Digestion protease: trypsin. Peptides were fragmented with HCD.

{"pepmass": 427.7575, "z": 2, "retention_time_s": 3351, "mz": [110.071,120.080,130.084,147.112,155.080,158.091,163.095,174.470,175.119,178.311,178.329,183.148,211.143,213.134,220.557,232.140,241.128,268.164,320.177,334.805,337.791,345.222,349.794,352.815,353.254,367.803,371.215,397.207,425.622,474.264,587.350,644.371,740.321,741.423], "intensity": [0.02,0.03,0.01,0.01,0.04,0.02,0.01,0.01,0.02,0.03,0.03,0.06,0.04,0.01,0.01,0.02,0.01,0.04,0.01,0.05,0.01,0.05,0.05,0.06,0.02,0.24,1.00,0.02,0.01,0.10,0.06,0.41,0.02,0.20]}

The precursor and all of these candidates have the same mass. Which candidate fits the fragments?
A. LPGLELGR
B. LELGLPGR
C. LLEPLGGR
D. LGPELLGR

A. Match counts for b and y ions: 10 for A, 4 for B, 4 for C and 8 for D.

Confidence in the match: 99%
Labelled peaks: 371.215: y7(2+), 644.371: y6, 741.423: y7, 474.264: y4, 587.350: y5, 183.148: a2, 345.222: y3, 268.164: b3, 211.143: b2, 155.080: int. PG, 175.119: y1, 397.207: int. PGLE, 158.091: y1-NH3, 232.140: y2